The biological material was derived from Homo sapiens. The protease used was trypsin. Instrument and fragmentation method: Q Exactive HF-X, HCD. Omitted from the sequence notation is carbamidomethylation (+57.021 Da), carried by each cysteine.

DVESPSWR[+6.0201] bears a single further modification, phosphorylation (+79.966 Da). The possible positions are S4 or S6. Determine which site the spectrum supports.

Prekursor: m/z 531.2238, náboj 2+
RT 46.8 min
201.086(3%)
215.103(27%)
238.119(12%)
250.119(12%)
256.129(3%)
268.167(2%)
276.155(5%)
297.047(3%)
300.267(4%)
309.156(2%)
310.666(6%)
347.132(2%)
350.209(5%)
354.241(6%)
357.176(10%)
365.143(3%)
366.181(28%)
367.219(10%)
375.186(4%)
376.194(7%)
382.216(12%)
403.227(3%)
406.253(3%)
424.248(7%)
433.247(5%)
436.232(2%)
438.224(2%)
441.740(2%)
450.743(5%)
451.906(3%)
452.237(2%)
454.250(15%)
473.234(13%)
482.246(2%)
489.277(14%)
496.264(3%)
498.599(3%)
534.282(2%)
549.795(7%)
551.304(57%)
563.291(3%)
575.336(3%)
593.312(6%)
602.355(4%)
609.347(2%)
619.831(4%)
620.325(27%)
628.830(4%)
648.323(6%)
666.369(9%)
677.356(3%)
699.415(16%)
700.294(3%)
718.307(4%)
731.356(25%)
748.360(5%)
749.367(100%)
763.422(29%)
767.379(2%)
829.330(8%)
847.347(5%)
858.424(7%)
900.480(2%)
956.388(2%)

The modification is located at S4, i.e. DVES[+79.9663]PSWR[+6.0201]. Modification at S4 explains y4(2+) at 276.155, y3 at 454.250 and y4 at 551.304; modification at S6 does not.

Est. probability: 0.99
Peak assignments: 749.367 y6-98, 551.304 y4, 620.325 y5-98, 215.103 b2, 454.250 y3, 367.219 y2, 829.330 y6-18, 310.666 y5-98(2+), 847.347 y6, 276.155 y4(2+), 375.186 y6-98(2+), 718.307 y5, 297.047 internal-ES[+79.9663], 700.294 y5-18, 534.282 y4-17